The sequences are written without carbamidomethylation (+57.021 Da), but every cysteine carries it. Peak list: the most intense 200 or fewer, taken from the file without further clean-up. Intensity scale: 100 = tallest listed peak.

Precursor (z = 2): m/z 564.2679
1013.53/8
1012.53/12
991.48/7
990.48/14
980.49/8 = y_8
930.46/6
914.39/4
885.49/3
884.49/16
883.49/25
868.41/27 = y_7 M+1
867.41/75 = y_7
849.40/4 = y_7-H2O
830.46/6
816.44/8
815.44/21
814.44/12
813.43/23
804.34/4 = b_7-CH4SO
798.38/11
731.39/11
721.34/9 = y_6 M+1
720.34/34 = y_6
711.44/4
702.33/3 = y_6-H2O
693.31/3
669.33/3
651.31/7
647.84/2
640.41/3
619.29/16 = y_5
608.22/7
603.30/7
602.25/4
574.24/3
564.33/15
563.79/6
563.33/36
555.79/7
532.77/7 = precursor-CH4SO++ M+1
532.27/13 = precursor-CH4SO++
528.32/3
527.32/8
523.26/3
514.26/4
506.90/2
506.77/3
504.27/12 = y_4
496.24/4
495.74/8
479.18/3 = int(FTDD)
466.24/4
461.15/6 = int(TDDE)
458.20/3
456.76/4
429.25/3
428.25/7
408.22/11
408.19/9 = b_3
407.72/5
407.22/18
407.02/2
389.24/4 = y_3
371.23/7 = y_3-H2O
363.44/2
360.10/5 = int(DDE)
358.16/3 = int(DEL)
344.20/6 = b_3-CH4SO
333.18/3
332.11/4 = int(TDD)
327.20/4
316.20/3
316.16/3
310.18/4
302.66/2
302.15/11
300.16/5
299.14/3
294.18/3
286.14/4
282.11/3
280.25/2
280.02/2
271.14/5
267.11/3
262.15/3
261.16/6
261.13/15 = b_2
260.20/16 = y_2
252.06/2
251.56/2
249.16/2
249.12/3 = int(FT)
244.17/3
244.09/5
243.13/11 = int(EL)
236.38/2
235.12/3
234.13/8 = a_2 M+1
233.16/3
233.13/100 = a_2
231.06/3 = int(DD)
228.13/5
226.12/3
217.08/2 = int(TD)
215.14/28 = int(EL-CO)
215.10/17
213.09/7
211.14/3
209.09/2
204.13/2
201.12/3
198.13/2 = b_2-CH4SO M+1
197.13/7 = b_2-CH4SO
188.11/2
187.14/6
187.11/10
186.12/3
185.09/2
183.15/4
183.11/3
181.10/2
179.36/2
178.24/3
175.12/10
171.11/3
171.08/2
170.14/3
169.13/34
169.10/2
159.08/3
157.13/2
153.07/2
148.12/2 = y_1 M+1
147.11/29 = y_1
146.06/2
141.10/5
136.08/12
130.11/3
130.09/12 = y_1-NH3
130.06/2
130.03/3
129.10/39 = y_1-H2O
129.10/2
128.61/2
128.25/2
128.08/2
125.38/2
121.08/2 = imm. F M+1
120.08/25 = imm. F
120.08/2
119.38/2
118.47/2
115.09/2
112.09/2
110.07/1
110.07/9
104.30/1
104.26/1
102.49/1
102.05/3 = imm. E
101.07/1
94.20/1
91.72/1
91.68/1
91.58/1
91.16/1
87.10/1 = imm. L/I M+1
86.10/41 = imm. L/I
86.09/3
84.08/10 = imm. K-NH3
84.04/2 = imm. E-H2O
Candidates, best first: {"M[Oxidation]IFTDDELK": "99%"}
Mods: oxidation on M1 | Molecular formula: C49H78N10O18S | Precursor error: -0.3 ppm | Order not shown by the fragments: none

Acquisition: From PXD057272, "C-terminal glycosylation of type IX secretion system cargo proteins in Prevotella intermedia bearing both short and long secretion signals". Origin (species): Prevotella intermedia ATCC 25611 = DSM 20706. The sample: strain: ATCC 25611; medium: brain-heart infusion and tryptic soy broth with hemin, vitamin K and cysteine; time: 24 h growth. Peptides were produced with trypsin as the protease. Tandem mass spectra were obtained on Orbitrap Fusion Lumos.